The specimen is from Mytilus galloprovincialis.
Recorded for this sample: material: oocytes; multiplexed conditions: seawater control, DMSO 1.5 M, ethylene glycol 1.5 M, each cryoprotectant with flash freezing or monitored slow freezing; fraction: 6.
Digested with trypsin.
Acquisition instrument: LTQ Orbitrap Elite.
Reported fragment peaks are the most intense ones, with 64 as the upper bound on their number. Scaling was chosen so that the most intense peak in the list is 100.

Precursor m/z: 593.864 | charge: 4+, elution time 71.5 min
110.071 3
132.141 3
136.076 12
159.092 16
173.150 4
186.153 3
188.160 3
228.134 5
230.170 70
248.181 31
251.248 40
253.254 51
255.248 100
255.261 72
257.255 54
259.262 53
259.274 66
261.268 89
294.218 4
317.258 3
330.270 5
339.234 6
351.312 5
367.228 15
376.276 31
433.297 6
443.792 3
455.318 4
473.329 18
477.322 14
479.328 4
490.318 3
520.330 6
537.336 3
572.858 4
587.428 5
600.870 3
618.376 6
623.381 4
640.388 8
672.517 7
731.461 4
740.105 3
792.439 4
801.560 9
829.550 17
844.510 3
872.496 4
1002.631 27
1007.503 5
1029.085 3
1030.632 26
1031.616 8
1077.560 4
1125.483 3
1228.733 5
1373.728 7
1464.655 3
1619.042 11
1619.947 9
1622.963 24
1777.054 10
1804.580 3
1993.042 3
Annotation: 376.276 is y1, 473.329 is y2, 1002.631 is y5, 537.336 is y6++, 572.858 is y7++, 623.381 is y8++, 587.428 is b1, 294.218 is b1++, 829.550 is b3, 1030.632 is b5, 1228.733 is b7, 455.318 is y2-H2O, 672.517 is a2, 801.560 is a3, 230.170 is whole tag
Peptide call: (tmt)-K(tmt)IESNPTAAGDK(tmt)PK(tmt)
How sure: 99%
Modified residues: a TMT 6/10/11-plex tag on the N-terminus, a TMT 6/10/11-plex tag on K1, a TMT 6/10/11-plex tag on K12 and a TMT 6/10/11-plex tag on K14; Chemical formula: C94[13C]16H186N22[15N]4O30; Monoisotopic mass: 2371.4246 Da; From protein: Peptidyl-prolyl cis-trans isomerase (MGAL_10B022338, A0A8B6C6Z2); Protein positions: 169-182; Taxon: Mytilus galloprovincialis; Observed mass: 2371.427 Da; Residues whose order the peaks leave open: I2-E3, S4-N5, G10-K12